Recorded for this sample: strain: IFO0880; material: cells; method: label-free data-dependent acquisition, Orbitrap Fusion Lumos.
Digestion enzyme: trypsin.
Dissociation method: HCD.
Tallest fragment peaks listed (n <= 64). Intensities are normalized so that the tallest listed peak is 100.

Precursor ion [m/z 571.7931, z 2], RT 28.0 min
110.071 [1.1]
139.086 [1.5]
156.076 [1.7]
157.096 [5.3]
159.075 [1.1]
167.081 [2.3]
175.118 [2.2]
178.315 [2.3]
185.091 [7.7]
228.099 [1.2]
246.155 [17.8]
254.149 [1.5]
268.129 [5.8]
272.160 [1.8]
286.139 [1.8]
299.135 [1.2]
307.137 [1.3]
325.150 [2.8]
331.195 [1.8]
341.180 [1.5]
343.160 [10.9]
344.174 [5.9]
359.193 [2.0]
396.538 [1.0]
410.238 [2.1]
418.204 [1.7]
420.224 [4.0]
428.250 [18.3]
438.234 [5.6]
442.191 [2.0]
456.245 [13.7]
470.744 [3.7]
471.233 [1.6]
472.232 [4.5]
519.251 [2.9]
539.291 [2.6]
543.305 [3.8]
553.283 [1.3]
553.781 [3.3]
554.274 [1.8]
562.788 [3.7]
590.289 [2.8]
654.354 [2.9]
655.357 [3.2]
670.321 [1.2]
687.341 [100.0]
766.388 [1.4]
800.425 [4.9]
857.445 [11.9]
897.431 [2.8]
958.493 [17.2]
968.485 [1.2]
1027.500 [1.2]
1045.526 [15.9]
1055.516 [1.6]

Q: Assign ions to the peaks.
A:
175.118: y1 +R
246.155: y2 +A
418.204: y4 +GD
519.251: y5 +T
590.289: y6 +A
687.341: y7 +P
344.174: y7²⁺
800.425: y8 +L
857.445: y9 +G
958.493: y10 +T
1045.526: y11 +S
185.091: b2 +PS
286.139: b3 +T
343.160: b4 +G
456.245: b5 +L
897.431: b10
420.224: y9-H2O²⁺
470.744: y10-H2O²⁺
471.233: y10-NH3²⁺
167.081: b2-H2O
268.129: b3-H2O
325.150: b4-H2O
438.234: b5-H2O
157.096: a2
428.250: a5
562.788: precursor-H2O²⁺
159.075: internal TG
254.149: internal TGL-H2O
272.160: internal TGL
359.193: internal STGL
442.191: internal PATGD

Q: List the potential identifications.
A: PSTGLPATGDAR
Est. probability: 90%

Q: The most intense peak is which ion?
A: The peak at m/z 687.341 is the ion y7, which here means the last 7 residues (PATGDAR), charge 1+.

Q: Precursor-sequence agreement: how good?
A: A theoretical m/z of 571.7937 puts the error at -1.0 ppm.

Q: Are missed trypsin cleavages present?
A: No site was missed.